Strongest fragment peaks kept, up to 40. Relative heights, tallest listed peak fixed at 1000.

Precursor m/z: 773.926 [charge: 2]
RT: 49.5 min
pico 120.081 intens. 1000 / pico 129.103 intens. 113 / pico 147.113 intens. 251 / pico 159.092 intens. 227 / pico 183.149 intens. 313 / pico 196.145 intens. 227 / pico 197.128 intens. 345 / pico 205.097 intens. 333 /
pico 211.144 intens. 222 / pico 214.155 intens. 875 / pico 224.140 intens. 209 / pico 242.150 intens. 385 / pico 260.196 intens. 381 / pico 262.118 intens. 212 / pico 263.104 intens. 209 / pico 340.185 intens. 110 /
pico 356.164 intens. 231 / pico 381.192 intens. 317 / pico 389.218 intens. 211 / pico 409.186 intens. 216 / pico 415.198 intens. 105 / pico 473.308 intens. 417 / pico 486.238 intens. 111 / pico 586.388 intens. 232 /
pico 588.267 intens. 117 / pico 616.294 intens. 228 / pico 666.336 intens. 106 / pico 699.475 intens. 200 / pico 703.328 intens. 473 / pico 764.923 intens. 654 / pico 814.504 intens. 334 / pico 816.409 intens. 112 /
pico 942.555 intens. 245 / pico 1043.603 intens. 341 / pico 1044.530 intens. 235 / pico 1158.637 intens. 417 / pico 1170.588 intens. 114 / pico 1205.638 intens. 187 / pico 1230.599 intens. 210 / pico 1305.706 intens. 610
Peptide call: QLFDTQDLINVLK
Reliability: 0.99
Competing matches: -
Matched intensity: 63%
Bond coverage: 10 of 12
From protein: FAST kinase domain-containing protein 5, mitochondrial (FASTKD5, Q7L8L6)
Neutral mass: 1545.837 Da
Residues whose order the peaks leave open: Q1-L2, N10-V11
Marked peaks:
imm. F 120.081
a2 214.155
p-H2O 2+ 764.923
y11 1305.706
y10 1158.637
y4 473.308
b2 242.150
y2 260.196
y9 1043.603
y7 814.504
y1 147.113
y8 942.555
y5 586.388
b3 389.218
int. FD 263.104
b2-H2O 224.140
y6 699.475
b5-NH3 588.267
b10-H2O 1170.588
y1-H2O 129.103
b4-H2O 486.238

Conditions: The biological material was derived from Homo sapiens. The sample: run type: fraction series; strain: Hep3B; material: cells; health: hepatocellular carcinoma; method: Q Exactive, data-dependent LC-MS/MS; fraction: fraction 14. Fragmentation: HCD.